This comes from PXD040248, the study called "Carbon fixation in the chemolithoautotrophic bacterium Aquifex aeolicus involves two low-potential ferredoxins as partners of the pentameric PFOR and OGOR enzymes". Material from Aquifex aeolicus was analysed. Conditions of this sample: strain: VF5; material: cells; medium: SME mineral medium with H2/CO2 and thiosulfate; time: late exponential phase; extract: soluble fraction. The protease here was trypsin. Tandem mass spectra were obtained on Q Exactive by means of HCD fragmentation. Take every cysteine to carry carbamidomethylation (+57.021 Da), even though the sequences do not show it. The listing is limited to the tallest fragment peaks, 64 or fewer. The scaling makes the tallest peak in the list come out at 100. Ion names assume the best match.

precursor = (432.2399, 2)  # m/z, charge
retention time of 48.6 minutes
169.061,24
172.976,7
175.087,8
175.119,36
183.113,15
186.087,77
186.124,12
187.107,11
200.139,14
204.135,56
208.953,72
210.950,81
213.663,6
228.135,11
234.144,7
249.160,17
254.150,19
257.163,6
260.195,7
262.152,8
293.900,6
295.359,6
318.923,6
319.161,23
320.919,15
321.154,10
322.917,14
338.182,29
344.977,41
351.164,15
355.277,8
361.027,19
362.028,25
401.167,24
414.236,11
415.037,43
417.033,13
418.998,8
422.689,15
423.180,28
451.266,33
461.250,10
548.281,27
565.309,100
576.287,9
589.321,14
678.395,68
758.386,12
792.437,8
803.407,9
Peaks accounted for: y1 +R at 175.119 | y2 +Y at 338.182 | y3 +L at 451.266 | y4 +N at 565.309 | y5 +I at 678.395 | y6 +N at 792.437 | b2 +AN at 186.087 | y2-NH3 at 321.154 | y4-NH3 at 548.281 | b2-NH3 at 169.061
Suggested sequence: ANINLYR (prob. 0.99)
Molecular formula: C38H62N12O11; Calculated monoisotopic mass: 862.4661 Da; Bond coverage: 6 of 6; Source protein: Outer membrane protein c (oprC, O66812); Location: 392-398; Order not shown by the fragments: none